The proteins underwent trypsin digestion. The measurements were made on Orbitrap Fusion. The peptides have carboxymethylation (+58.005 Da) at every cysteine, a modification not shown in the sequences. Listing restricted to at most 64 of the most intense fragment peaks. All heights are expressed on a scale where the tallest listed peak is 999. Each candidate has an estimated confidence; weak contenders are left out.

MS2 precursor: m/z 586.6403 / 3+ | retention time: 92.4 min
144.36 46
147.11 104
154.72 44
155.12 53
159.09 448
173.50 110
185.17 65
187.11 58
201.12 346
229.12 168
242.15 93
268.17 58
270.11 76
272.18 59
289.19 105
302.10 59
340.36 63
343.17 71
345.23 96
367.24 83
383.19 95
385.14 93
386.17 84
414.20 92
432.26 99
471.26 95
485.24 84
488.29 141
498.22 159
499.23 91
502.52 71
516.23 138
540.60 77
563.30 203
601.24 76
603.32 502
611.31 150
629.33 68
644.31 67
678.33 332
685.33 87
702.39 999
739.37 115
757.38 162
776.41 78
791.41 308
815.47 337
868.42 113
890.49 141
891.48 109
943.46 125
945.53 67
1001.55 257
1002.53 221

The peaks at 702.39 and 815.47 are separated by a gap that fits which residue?
The observed gap, 113.08, agrees with the residue mass of leucine or isoleucine (L/I), 113.08.

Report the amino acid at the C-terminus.
Lysine, i.e. K.

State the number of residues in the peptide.
It contains 16 residues.

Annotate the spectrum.
y1 +K	147.11
y3 +AA	289.19
y5 +QA	488.29
y6 +D	603.32
y7 +V	702.39
y8 +I	815.47
y9 +W	1001.55
b2 +LD	229.12
b5 +EGT	516.23
b6 +I	629.33
b7 +Q	757.38
b8 +W	943.46
y5-NH3	471.26
b5-H2O	498.22
b6-H2O	611.31
b7-H2O	739.37
a2	201.12
int IQ	242.15
int DQAA	386.17
immonium W	159.09

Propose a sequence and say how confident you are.
LDEGTIQWIVDQAAAK
How sure: 99%
Likely interfering peptide: GDEEGIPAVVIDMSGLR [z=3] - b3 302.10, y3 345.23, y4 432.26, y5 563.30, y6 678.33, y7 791.41